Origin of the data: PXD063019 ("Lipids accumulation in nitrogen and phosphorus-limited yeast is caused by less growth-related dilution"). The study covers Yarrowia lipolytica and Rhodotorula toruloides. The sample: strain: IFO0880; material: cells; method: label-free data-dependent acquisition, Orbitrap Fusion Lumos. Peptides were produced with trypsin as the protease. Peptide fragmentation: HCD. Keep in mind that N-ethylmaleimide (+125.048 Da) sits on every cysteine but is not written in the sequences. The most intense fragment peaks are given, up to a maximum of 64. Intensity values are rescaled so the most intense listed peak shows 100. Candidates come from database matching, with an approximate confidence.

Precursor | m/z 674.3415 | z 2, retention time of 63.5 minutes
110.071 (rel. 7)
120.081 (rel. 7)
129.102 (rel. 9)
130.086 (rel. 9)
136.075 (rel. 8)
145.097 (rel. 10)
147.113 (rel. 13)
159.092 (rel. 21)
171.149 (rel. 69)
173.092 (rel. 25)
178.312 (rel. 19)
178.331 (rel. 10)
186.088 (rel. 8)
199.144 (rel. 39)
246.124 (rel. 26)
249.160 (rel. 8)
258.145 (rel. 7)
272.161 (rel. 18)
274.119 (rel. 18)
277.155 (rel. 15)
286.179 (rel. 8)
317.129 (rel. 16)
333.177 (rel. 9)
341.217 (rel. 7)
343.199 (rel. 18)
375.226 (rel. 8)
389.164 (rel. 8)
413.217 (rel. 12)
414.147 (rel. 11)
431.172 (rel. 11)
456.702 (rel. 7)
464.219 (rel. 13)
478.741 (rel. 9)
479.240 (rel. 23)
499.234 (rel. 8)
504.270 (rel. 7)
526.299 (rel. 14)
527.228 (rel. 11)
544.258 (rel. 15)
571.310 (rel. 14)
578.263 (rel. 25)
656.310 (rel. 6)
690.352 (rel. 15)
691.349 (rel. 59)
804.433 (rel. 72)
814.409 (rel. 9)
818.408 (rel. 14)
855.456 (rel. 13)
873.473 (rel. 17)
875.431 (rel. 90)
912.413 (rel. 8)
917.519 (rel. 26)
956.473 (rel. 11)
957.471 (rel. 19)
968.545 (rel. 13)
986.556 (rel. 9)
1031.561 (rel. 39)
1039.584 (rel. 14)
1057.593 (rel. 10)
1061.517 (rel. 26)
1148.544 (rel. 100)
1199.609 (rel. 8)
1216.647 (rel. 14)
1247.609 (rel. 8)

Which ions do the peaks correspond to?
y1 +K = 147.113, y3 +AD = 333.177, y4 +M = 464.219, y5 +N = 578.263, y6 +L = 691.349, y7 +I = 804.433, y8 +L = 917.519, y9 +N = 1031.561, y11 +GQ = 1216.647, b3 +MGQ = 317.129, b4 +N = 431.172, b5 +L = 544.258, y1-H2O = 129.102, y1-NH3 = 130.086, y10-H2O++ = 571.310, y11-NH3 = 1199.609, b4-NH3 = 414.147, b5-NH3 = 527.228, internal-GQNL = 413.217

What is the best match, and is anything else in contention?
MGQNLILNMADK
ID confidence: firm
Other possibilities: none close
Likely co-fragmented peptide: VVSWGGAWEVEK, 2+, precursor 673.84. Ions: b2 = 199.144, b3 = 286.179, y3 = 375.226, y4 = 504.270, y5 = 690.352, y7 = 818.408, y8 = 875.431, y9 = 1061.517, y10 = 1148.544, y11 = 1247.609